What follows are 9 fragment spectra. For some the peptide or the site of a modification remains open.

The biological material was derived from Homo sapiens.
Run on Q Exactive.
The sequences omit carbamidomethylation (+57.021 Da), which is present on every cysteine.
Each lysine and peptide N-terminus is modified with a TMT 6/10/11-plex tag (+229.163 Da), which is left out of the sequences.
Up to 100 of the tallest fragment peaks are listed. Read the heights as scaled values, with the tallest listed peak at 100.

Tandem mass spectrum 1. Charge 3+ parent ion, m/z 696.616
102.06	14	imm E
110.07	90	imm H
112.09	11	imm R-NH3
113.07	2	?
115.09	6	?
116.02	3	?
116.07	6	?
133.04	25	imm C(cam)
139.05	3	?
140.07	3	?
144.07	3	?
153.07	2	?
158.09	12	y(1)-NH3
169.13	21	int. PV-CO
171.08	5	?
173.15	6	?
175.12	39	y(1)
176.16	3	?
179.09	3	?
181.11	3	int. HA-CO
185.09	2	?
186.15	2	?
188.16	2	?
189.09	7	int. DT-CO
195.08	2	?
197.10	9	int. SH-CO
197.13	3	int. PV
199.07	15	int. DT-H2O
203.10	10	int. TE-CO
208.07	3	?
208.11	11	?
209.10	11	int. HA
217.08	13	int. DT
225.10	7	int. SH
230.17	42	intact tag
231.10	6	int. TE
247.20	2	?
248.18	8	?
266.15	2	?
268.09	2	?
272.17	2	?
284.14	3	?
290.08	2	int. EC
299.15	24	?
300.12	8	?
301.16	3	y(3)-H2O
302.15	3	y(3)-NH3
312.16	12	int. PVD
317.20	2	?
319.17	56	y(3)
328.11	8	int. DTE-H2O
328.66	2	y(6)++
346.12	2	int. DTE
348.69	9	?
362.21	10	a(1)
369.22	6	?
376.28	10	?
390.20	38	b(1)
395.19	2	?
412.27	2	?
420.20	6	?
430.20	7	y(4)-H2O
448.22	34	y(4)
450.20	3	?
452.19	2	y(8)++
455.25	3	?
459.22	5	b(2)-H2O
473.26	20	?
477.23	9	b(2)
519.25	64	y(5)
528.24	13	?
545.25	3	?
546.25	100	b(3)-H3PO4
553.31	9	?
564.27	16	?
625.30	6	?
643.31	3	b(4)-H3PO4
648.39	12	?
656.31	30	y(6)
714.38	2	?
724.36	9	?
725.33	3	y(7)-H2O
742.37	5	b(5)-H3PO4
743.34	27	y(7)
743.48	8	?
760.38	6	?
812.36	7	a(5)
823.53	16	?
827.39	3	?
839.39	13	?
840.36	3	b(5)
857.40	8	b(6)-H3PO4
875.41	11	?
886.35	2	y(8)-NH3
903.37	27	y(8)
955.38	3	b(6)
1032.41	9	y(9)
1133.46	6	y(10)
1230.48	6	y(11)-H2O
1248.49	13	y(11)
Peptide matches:
1. CSS[+79.9663]PVDTECSHAEGSR (98%)
Elemental formula: C75[13C]4H128N24[15N]O35PS2
Protein match: Serine/threonine-protein phosphatase 6 regulatory subunit 2 (PPP6R2, O75170)
Organism: Homo sapiens

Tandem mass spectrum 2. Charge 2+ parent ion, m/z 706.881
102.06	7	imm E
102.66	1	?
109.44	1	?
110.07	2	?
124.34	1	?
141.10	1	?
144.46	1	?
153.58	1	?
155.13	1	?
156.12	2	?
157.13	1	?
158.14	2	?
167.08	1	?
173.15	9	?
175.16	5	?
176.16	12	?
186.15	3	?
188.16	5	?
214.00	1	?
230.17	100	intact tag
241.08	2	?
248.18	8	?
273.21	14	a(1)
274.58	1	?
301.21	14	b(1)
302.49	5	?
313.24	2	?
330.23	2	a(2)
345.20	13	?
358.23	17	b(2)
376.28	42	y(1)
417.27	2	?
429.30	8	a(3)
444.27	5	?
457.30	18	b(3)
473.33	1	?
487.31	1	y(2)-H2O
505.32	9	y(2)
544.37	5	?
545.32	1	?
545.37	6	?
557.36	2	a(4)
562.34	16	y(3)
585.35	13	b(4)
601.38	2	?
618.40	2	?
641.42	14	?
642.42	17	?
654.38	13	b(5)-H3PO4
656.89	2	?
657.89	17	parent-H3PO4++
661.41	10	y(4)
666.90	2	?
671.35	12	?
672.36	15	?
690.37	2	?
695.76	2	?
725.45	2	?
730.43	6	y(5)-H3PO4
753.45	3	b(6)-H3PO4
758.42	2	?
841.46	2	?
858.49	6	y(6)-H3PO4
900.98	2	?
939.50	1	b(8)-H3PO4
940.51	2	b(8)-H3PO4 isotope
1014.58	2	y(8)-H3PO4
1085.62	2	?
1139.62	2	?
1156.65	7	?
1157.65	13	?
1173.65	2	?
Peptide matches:
1. AGVQS[+79.9663]VGEK (99%)
Elemental formula: C52[13C]8H104N13[15N]2O21P
Protein match: Zinc finger CCCH domain-containing protein 18 (ZC3H18, Q86VM9)
Organism: Homo sapiens

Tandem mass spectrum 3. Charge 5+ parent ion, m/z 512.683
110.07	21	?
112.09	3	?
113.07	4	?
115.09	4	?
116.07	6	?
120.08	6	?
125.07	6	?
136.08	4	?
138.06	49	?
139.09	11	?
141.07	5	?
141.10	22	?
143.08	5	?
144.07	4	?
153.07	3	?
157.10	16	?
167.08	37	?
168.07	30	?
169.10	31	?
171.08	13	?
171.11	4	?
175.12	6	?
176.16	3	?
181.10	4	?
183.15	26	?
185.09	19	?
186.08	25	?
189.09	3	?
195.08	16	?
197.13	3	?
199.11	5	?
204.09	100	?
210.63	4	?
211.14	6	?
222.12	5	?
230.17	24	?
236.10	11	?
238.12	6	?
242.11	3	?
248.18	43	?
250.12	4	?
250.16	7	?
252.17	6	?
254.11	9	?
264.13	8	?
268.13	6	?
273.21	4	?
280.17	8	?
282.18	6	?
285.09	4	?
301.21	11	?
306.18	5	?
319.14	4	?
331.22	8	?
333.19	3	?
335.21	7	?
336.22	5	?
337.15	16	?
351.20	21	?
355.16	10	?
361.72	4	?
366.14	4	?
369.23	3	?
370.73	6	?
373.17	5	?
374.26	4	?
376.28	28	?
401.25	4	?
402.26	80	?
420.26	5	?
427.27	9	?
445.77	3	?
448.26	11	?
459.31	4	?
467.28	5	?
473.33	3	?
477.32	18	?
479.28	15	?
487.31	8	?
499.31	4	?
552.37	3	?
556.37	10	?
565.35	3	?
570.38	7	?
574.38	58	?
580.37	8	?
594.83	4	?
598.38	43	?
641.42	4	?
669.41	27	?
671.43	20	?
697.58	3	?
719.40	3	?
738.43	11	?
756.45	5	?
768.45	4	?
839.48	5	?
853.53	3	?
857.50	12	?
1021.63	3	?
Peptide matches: unidentified

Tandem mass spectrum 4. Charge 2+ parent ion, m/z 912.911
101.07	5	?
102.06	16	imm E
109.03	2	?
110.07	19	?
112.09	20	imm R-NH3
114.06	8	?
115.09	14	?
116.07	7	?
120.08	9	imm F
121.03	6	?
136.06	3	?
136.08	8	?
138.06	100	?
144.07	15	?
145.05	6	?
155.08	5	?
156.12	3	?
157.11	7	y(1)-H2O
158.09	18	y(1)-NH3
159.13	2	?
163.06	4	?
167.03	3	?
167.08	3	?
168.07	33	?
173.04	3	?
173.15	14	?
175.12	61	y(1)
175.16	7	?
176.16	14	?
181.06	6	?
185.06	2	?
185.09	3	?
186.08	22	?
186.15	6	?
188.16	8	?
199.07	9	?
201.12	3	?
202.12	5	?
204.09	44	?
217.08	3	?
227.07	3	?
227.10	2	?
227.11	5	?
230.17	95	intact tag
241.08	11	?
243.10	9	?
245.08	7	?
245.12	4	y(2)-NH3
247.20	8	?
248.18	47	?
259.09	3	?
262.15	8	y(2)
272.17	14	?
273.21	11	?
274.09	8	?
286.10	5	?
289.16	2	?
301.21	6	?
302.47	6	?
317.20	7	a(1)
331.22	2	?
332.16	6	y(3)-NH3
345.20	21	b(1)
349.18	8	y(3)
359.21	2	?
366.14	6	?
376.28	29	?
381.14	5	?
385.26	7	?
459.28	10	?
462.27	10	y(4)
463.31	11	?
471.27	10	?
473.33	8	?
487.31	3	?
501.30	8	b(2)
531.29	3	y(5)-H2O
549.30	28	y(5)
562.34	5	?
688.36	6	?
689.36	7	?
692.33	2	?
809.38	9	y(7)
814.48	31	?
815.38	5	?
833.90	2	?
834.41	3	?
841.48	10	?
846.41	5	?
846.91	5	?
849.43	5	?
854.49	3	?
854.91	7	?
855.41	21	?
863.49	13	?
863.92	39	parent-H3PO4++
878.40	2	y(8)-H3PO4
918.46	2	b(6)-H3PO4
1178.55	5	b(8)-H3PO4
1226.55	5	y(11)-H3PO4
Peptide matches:
1. DRFSNS[+79.9663]MESLSSR (90%)
2. DRFS[+79.9663]NSMESLSSR (5%)
The site of the modification is ambiguous.
Elemental formula: C68[13C]4H119N21[15N]O29PS
Protein match: Inactive tyrosine-protein kinase PEAK1 (PEAK1, Q9H792)
Organism: Homo sapiens

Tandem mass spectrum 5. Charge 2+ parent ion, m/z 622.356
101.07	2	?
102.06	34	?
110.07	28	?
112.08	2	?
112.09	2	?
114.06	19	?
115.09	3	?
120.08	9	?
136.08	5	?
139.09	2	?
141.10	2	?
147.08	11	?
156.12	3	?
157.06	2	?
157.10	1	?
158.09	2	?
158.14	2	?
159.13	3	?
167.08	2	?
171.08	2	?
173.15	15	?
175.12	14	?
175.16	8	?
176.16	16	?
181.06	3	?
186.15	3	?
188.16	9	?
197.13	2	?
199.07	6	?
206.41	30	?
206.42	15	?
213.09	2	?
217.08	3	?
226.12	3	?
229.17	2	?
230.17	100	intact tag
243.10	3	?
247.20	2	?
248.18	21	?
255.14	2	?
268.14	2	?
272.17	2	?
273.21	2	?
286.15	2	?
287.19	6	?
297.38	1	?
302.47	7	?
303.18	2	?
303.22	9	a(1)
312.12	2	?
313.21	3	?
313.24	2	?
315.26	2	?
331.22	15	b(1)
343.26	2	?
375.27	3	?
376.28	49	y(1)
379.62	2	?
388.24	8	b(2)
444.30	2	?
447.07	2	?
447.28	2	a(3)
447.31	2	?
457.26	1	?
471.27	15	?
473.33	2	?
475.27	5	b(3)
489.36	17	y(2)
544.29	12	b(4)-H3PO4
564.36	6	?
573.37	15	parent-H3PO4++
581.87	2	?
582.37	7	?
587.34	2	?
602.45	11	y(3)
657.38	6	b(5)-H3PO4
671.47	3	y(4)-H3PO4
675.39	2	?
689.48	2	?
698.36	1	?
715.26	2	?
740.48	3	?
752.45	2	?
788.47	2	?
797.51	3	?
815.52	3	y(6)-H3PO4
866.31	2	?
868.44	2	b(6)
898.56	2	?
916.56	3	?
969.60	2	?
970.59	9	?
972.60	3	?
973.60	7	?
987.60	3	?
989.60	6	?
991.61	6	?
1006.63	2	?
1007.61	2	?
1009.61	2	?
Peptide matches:
1. TGSS[+79.9663]LLK (90%)
2. TGS[+79.9663]SLLK (5%)
The site of the modification is ambiguous.
Elemental formula: C46[13C]8H97N10[15N]2O18P
Protein match: WD repeat and HMG-box DNA-binding protein 1 (WDHD1, O75717)
Organism: Homo sapiens

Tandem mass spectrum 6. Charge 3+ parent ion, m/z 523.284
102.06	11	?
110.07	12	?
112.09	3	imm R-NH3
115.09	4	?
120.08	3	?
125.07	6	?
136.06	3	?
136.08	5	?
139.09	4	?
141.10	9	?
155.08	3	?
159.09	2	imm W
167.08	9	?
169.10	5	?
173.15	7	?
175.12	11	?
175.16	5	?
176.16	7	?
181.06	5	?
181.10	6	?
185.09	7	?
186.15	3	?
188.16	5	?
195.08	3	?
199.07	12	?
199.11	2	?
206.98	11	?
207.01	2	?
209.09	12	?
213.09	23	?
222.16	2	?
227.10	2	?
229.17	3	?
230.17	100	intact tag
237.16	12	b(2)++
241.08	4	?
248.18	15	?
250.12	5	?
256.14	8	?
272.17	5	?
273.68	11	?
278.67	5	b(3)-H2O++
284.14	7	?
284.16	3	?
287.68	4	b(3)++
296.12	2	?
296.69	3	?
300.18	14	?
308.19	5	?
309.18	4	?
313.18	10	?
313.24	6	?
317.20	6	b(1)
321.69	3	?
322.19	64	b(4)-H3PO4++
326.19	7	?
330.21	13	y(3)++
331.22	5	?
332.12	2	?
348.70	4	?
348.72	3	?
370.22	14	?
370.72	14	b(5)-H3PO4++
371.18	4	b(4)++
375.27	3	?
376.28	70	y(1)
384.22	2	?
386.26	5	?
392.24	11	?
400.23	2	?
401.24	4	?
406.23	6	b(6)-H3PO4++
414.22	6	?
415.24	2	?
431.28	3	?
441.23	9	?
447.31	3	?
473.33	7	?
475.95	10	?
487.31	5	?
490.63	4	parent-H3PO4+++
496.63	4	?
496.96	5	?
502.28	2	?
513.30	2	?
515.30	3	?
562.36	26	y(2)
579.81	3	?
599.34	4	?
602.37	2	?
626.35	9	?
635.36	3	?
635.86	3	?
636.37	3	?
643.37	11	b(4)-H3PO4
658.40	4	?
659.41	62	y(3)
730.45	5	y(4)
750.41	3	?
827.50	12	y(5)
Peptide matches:
1. SRTS[+79.9663]PAPWK (75%)
2. SRT[+79.9663]SPAPWK (25%)
The site of the modification is ambiguous.
Protein match: Serine/arginine repetitive matrix protein 2 (SRRM2, Q9UQ35)
Organism: Homo sapiens

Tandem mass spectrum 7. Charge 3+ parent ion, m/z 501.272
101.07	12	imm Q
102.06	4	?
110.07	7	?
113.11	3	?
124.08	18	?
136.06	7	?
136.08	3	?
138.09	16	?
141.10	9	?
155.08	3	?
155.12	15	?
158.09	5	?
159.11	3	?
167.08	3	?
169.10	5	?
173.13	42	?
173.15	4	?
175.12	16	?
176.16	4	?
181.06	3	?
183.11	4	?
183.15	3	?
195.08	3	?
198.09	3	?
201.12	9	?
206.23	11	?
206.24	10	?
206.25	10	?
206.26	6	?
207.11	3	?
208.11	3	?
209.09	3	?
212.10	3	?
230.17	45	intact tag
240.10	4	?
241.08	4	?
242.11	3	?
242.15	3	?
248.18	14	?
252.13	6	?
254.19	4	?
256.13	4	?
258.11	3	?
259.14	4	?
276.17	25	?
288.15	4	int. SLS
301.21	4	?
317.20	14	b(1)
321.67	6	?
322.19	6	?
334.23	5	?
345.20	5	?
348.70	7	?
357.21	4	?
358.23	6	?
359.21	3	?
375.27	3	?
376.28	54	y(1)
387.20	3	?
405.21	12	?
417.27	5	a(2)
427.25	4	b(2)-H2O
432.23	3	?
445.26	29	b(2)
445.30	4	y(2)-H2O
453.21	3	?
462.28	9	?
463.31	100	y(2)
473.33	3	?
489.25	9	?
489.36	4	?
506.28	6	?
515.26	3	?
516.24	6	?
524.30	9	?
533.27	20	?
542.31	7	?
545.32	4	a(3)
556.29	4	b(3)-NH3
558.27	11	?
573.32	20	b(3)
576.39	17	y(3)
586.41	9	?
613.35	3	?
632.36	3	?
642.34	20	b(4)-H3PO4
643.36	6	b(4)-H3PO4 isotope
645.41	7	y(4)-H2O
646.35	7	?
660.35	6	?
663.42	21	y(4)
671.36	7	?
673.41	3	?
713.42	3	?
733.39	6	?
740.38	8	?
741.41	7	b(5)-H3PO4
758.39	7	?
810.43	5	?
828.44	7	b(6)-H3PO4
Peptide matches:
1. SQQS[+79.9663]VSLSK (85%)
2. SQQSVS[+79.9663]LSK (10%)
The site of the modification is ambiguous.
Elemental formula: C55[13C]8H111N14[15N]2O23P
Protein match: A-kinase anchor protein 13 (AKAP13, Q12802)
Organism: Homo sapiens

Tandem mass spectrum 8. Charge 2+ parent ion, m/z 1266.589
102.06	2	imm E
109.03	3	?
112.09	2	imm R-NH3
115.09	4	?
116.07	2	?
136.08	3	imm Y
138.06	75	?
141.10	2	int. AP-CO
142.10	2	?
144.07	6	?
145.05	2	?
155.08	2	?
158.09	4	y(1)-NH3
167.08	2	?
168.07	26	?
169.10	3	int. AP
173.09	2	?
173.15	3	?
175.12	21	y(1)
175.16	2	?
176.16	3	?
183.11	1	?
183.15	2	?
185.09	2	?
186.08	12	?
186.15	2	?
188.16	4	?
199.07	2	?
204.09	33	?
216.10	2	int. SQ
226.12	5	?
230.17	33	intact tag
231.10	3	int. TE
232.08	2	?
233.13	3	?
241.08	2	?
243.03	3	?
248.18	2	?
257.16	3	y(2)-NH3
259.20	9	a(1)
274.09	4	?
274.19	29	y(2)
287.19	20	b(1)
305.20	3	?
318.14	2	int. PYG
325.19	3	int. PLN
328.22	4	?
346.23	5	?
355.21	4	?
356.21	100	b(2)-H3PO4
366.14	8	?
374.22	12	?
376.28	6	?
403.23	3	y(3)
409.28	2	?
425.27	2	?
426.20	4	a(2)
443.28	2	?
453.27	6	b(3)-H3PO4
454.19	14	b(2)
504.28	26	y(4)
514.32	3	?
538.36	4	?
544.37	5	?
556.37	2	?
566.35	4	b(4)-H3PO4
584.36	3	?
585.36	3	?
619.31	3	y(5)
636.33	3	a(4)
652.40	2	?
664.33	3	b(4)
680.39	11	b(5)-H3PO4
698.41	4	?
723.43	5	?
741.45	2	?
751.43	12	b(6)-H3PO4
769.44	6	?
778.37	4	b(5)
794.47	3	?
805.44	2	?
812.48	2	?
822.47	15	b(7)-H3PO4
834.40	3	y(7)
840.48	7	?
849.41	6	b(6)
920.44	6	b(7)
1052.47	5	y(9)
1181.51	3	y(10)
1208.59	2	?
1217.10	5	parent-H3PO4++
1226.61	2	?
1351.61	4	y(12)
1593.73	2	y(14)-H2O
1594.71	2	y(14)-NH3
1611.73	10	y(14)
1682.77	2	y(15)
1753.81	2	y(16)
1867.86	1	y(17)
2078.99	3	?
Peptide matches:
1. GS[+79.9663]PLNAAPYGIESMSQDTEVR picked at isotope +1 (99%)
Elemental formula: C101[13C]4H169N27[15N]O40PS
Protein match: Tyrosine-protein phosphatase non-receptor type 1 (PTPN1, P18031)
Organism: Homo sapiens

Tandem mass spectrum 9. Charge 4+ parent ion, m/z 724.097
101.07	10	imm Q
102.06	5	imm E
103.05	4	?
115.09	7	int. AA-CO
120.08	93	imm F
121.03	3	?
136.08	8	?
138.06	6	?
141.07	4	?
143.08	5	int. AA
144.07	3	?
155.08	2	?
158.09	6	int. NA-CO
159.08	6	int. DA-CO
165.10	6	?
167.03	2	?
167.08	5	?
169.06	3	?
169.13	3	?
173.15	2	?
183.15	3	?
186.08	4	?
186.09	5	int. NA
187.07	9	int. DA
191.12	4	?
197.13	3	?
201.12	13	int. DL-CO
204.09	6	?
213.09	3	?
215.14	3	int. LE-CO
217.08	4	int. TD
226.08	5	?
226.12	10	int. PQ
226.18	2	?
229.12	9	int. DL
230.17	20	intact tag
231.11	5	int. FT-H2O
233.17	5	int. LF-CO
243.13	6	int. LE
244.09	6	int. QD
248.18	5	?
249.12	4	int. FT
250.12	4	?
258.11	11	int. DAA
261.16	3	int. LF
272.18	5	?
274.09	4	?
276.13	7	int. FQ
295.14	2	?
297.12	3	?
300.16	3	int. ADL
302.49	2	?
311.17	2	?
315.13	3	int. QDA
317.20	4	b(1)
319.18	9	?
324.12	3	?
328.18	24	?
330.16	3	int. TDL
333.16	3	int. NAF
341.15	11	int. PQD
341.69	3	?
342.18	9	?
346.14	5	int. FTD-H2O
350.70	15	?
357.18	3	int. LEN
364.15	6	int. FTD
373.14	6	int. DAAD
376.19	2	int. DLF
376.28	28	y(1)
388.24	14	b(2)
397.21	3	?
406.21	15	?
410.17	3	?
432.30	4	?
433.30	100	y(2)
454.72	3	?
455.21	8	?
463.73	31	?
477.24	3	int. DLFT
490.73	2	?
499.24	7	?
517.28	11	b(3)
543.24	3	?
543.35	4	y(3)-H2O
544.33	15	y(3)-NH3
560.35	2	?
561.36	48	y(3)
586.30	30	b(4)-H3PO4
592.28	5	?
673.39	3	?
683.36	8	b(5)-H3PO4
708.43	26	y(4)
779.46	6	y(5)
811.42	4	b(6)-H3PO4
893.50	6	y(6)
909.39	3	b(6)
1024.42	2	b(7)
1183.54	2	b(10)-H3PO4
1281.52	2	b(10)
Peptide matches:
1. SAES[+79.9663]PQDAADLFTDLENAFQGK picked at isotope +1 (99%)
Elemental formula: C117[13C]8H193N28[15N]2O46P
Protein match: Gamma-tubulin complex component 3 (TUBGCP3, Q96CW5)
Organism: Homo sapiens